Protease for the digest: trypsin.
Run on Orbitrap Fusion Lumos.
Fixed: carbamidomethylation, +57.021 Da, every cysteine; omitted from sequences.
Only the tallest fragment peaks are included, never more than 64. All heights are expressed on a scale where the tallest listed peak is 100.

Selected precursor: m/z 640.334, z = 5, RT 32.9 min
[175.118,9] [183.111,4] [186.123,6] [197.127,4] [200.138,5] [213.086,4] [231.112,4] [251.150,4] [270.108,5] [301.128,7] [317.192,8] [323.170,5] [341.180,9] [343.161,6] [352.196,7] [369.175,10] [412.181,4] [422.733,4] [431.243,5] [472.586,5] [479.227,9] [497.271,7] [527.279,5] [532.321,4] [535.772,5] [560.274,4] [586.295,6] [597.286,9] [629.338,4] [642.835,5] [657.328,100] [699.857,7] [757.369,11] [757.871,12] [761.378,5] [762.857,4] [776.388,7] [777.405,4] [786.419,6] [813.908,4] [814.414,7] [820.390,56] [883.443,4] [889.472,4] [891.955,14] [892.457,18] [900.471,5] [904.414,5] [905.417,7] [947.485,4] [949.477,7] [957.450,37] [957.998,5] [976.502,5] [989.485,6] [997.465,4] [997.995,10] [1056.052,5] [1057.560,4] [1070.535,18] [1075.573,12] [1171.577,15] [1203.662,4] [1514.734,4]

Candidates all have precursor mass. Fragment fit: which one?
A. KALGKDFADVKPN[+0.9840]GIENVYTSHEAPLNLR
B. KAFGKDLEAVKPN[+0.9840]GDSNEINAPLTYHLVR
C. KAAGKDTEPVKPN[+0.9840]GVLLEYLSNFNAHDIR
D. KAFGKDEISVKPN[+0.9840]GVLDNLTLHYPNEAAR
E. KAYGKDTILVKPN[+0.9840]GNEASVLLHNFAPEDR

Option D.

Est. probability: 98%
Explained peaks:
- 175.118: y1
- 183.111: b2-NH3
- 186.123: int(GK)
- 200.138: b2
- 213.086: int(PN[+0.9840])
- 251.150: int(LH)
- 270.108: int(PN[+0.9840]G)
- 301.128: int(HY)
- 317.192: y3
- 341.180: int(KPN[+0.9840])
- 343.161: int(LDN)
- 352.196: int(TLH)
- 369.175: int(PN[+0.9840]GV)
- 412.181: int(PNEA)
- 472.586: b13^3
- 479.227: y8^2
- 532.321: b5
- 535.772: y9^2
- 560.274: y5
- 586.295: y10^2
- 597.286: int(PN[+0.9840]GVLD)
- 629.338: b6-H2O
- 642.835: y11^2
- 657.328: y6
- 699.857: y12^2
- 757.369: y13^2
- 757.871: y13^2+i
- 776.388: b7
- 786.419: b15^2
- 813.908: y14^2
- 814.414: y14^2+i
- 820.390: y7
- 883.443: y16-NH3^2
- 889.472: b8
- 891.955: y16^2
- 892.457: y16^2+i
- 900.471: b17^2
- 949.477: y17^2
- 957.450: y8
- 976.502: b9
- 989.485: y18-NH3^2
- 997.995: y18^2
- 1056.052: b20-NH3^2
- 1057.560: b10-H2O
- 1070.535: y9
- 1075.573: b10
- 1171.577: y10
- 1203.662: b11